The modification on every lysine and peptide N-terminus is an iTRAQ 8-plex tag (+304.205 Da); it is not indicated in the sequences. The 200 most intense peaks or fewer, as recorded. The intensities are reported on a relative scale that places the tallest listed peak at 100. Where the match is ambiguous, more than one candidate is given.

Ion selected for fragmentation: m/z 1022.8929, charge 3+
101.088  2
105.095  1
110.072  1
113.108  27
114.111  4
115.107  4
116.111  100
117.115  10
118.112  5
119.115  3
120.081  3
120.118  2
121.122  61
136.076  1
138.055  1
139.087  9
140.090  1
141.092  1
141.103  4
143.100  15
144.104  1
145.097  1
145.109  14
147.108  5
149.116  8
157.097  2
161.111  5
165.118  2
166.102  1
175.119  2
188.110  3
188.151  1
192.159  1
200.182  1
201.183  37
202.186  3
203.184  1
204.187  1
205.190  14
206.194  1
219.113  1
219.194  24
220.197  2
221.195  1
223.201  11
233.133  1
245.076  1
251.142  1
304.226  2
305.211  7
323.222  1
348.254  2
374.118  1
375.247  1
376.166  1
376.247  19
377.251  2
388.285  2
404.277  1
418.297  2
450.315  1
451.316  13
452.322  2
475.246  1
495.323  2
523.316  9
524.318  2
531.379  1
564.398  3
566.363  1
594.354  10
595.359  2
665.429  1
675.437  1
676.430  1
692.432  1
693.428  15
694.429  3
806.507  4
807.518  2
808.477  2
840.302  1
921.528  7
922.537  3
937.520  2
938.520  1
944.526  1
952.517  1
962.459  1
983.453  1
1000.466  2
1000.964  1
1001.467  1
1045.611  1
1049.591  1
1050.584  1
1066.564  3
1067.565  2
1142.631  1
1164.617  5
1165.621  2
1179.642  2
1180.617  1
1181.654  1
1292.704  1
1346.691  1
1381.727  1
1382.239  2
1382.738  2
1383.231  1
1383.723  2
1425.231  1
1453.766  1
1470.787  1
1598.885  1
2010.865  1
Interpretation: AFAVIDQDKSGFIEEDELK
Confidence: almost certain, 99%
Formula: C117[13C]21H220N31[15N]3O43
Precursor error: -3.9 ppm
Matched intensity: 62%
Backbone bonds with an ion: 16 of 18
Protein match: Parvalbumin (A0A3Q1EDK8)
Protein's organism: Acanthochromis polyacanthus
Measured neutral mass: 3065.657 Da
Order taken from the database: G11-F12, D16-E17
Ion assignments: tag reporter = 113.108, tag reporter = 114.111, tag reporter = 115.107, tag reporter = 116.111, tag reporter = 117.115, tag reporter = 118.112, tag reporter = 119.115, tag reporter = 120.118, tag reporter = 121.122, tag ion = 305.211, a1 = 348.254, int. EED = 374.118, b1 = 376.247, b1 iso1 = 377.251, y1 = 451.316, y1 iso1 = 452.322, a2 = 495.323, b2 = 523.316, b2 iso1 = 524.318, y2 = 564.398, a3 = 566.363, b3 = 594.354, b3 iso1 = 595.359, a4 = 665.429, y3-H2O = 675.437, y3-NH3 = 676.430, b4 = 693.428, b4 iso1 = 694.429, b5 = 806.507, y4 = 808.477, b6 = 921.528, b6 iso1 = 922.537, y5 = 937.520, y5 iso1 = 938.520, b12++ = 944.526, b7 = 1049.591, y6 = 1066.564, y6 iso1 = 1067.565, b8 = 1164.617, b8 iso1 = 1165.621, y7 = 1179.642, y9 = 1383.723, y10 = 1470.787

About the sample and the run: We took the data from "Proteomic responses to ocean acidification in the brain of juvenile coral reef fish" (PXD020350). The analysed material came from Acanthochromis polyacanthus. Conditions of this sample: material: whole brain; time: juvenile, 5 weeks old; extract: protein, tryptic peptides, SCX fractionated; mixed channels: control and elevated CO2 (short-term, long-term, inter-generational) for sensitive and tolerant parental phenotypes. The digestion used trypsin. Acquisition instrument: Q Exactive HF.